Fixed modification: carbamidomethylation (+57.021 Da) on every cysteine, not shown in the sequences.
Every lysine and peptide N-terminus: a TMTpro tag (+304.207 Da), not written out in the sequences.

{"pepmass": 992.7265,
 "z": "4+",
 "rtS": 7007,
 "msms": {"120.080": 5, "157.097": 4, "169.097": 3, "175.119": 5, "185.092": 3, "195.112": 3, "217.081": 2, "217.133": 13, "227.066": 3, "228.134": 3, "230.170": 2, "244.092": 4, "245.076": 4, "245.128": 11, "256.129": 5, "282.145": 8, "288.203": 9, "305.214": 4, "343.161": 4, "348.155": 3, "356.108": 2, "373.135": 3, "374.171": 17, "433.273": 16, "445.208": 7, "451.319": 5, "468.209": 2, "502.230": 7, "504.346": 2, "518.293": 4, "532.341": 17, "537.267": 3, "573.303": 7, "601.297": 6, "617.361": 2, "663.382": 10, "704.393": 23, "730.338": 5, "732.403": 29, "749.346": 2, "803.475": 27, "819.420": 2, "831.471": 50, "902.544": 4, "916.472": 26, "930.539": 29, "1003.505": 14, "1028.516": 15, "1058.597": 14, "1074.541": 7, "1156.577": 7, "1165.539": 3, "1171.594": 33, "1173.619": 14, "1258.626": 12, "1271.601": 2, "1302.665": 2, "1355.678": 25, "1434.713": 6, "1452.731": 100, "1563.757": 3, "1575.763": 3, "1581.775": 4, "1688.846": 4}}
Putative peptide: QVMS[Phospho]VVQDEESGLPFEAGVEPPSPASPDSVTELR, 99%
Elemental formula: C162[13C]7H269N40[15N]2O63PS
Calculated monoisotopic mass: 3966.8771 Da
Mass error: -0.0 ppm
Intensity explained: 91%
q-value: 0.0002
Protein: Protein Niban 2 (Niban2, Q8R1F1)
Species: Mus musculus
Measured neutral mass: 3966.877 Da
Order not fixed by the main ion series: S4-V6, E9-V19, T31-E32
Fragment annotation: y_14 = 1452.731 | b_5-H3PO4 = 831.471 | y_11 = 1171.594 | b_4-H3PO4 = 732.403 | b_6-H3PO4 = 930.539 | y_8 = 916.472 | y_13 = 1355.678 | y_6 = 704.393 | b_2 = 532.341 | internal-PFE = 374.171 | b_1 = 433.273 | b_6 = 1028.516 | b_7-H3PO4 = 1058.597 | y_9 = 1003.505 | b_8-H3PO4 = 1173.619 | internal-PF-CO = 217.133 | y_12 = 1258.626 | internal-PF = 245.128 | b_3 = 663.382 | y_2 = 288.203 | internal-PPS = 282.145 | y_10 = 1074.541 | internal-PFEA = 445.208 | internal-PFEAG = 502.230 | b_7 = 1156.577 | y_14-H2O = 1434.713 | internal-PFEAGV = 601.297 | y_1 = 175.119 | imm(F) = 120.080 | internal-SPA = 256.129 | b_13-H3PO4 = 1688.846 | internal-QD = 244.092 | y_15 = 1581.775 | internal-DE = 245.076 | internal-GV = 157.097 | y_4 = 518.293 | tag ion = 305.214 | internal-VQD = 343.161 | internal-QDE = 373.135 | internal-PS = 185.092 | internal-PPSPAS = 537.267 | y_15-H2O = 1563.757 | internal-VQ = 228.134 | internal-PA = 169.097 | b_12-H3PO4 = 1575.763 | internal-PP = 195.112 | internal-FEA = 348.155 | internal-DE-H2O = 227.066 | internal-PASPD = 468.209 | a_2 = 504.346 | b_8 = 1271.601 | b_9-H3PO4 = 1302.665 | y_7 = 819.420 | y_5 = 617.361 | internal-ES = 217.081

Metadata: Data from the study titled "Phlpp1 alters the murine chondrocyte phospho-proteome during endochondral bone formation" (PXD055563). Sample from Mus musculus. Conditions of this sample: material: chondrocytes; extract: phosphopeptide enriched (Fe-NTA); fraction: 09. The digest was prepared with trypsin. Instrument | Orbitrap Fusion Lumos.